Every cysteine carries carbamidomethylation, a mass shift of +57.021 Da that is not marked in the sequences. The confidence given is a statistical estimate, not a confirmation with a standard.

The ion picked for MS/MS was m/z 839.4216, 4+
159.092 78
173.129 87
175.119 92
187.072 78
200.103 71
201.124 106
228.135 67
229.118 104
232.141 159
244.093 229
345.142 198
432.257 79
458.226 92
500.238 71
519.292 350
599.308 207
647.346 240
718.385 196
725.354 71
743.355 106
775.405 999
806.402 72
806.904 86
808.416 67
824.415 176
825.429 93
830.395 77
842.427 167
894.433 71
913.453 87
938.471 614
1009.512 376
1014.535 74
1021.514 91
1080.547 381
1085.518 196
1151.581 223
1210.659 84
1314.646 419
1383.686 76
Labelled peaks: 175.119 -> y1+, 232.141 -> y2+, 432.257 -> y4+, 519.292 -> y5+, 647.346 -> y6+, 718.385 -> y7+, 775.405 -> y8+, 938.471 -> y9+, 1009.512 -> y10+, 1080.547 -> y11+, 1151.581 -> y12+, 1314.646 -> y13+, 500.238 -> b5+, 599.308 -> b6+, 743.355 -> b8+, 842.427 -> b9+, 913.453 -> b10+, 1085.518 -> b12+, 1383.686 -> b15+, 725.354 -> b8-H2O+, 824.415 -> b9-H2O+, 173.129 -> internal SL-CO, 187.072 -> internal GE, 200.103 -> internal AQ, 201.124 -> internal SL, 228.135 -> internal QV, 229.118 -> internal EV, 244.093 -> internal DQ, 345.142 -> internal TDQ, 458.226 -> internal LTDQ
Interpretation: LAGEEVGSVAGDAQVSLTDQIYAAAYGAQSSLGR
Estimated probability: 0.99
PTMs: none; Formula: C143H228N40O53; Error: +5.9 ppm; Explained intensity: 89%; Backbone bonds with an ion: 19 of 33; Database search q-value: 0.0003; Order taken from the database: L1-E5, G7-S8, G11-D12, A13-V15, S16-I21, S31-L32

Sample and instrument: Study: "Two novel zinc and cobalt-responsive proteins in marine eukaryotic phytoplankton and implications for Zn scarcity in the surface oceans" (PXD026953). Log-phase biomass pooled from duplicate cultures; SDS/HEPES lysis, DTT/iodoacetamide, magnetic bead (SP3-like) cleanup, overnight trypsin digestion; reverse-phase LC-MS/MS on a Q Exactive, technical triplicate injections, spectral counting. Experimental condition: organism: Thalassiosira pseudonana; strain: CCMP1335; material: whole cells; treatment: cobalt added (no zinc); time: log phase; medium: EDTA-buffered trace metal seawater medium. Proteins were digested with trypsin. Mass spectrometer: Q Exactive.